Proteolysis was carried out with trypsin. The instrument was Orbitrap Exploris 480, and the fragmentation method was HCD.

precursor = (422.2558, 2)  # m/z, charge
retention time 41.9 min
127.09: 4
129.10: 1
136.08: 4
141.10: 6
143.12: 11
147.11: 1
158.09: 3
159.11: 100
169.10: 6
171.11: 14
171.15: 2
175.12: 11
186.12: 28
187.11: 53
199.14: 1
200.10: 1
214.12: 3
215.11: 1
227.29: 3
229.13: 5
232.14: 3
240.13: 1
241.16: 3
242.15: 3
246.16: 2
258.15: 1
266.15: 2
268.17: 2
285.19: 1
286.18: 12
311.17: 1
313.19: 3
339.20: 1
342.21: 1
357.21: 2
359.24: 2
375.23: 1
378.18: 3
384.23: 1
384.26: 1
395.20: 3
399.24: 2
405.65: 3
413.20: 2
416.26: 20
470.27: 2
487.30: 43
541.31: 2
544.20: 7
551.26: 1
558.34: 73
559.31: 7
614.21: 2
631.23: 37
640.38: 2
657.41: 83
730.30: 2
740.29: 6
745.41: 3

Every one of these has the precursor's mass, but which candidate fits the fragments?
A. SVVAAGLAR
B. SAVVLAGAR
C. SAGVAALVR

A; SVVAAGLAR.

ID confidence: 99%
Marked peaks:
y1	175.12
y2	246.16
y3	359.24
y4	416.26
y5	487.30
y6	558.34
y7	657.41
b2	187.11
b3	286.18
b4	357.21
y1-NH3	158.09
y2-NH3	229.13
y3-NH3	342.21
y4-NH3	399.24
y5-NH3	470.27
y6-NH3	541.31
y7-NH3	640.38
b2-H2O	169.10
b3-H2O	268.17
b4-H2O	339.20
a2	159.11
internal VA-CO	143.12
internal VA	171.11
internal VV-CO	171.15
internal VV	199.14
internal AAG	200.10
internal VAA	242.15
internal AAGL	313.19